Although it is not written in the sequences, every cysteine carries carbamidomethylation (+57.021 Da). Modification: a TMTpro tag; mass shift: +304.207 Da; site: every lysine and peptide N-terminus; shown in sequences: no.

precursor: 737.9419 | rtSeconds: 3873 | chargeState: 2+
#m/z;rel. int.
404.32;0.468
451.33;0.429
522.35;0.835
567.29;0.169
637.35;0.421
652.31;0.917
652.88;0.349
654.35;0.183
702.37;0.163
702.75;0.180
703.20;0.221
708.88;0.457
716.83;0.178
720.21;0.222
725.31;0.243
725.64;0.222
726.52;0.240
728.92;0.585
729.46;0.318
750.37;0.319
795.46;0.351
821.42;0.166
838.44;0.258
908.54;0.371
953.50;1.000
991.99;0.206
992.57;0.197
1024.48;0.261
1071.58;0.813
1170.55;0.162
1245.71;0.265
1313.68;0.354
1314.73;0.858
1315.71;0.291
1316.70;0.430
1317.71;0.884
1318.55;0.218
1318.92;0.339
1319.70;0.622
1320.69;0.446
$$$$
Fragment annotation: b1 = 404.32, y1 = 451.33, y2 = 522.35, b2 = 567.29, y3 = 637.35, b3 = 654.35, b4 = 725.31, parent-H2O^2+ = 728.92, y4 = 750.37, y5 = 821.42, b5 = 838.44, y6 = 908.54, b6 = 953.50, b7 = 1024.48, y7 = 1071.58
Putative peptide: VYSAIDAK, probability 99%
PTMs: only the fixed ones | Theoretical neutral mass: 1473.8688 Da | Precursor error: +0.3 ppm | Matched intensity: 42% | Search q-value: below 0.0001 | Protein match: triacylglycerol lipase (KY5_1594c, A0A291Q4U8) | Neutral mass: 1473.869 Da

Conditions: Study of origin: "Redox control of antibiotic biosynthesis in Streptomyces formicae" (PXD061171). The sample comes from Streptomyces formicae. Proteolytic enzyme: trypsin. Setup: Orbitrap Eclipse, CID. Low-resolution MS/MS; allow 0.5 m/z on fragment masses.